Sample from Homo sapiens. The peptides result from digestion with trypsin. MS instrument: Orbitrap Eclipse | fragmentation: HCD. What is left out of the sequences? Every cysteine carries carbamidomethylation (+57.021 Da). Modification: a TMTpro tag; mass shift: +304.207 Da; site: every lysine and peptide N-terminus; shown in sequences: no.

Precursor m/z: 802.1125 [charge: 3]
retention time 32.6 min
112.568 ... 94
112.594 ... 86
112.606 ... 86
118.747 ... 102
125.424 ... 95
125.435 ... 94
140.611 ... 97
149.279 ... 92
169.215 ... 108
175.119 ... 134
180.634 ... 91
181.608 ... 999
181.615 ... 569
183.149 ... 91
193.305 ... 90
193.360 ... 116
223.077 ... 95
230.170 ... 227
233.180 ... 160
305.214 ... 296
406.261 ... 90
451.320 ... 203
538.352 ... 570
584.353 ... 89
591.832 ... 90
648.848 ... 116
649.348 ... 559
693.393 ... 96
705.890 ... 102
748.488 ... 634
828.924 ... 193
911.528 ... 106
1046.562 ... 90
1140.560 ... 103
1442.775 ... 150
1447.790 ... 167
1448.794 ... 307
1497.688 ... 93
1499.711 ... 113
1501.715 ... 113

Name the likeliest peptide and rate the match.
TKNDDDIMDPISK
Confidence: 99%
Other candidates: none

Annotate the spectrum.
305.214 = cleaved tag | 406.261 = b1 | 451.320 = y1 | 538.352 = y2 | 591.832 = b5++ | 649.348 = b6++ | 705.890 = b7++ | 748.488 = y4 | 828.924 = b9++

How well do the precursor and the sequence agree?
Taking 802.1118 as the calculated m/z, the error equals +0.8 ppm.

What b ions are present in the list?
b1, b5, b6, b7 and b9.

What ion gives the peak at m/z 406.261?
The ion observed at m/z 406.261 is b1. It represents the first residue (T), charge 1+.

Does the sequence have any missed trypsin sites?
1 missed, following K2.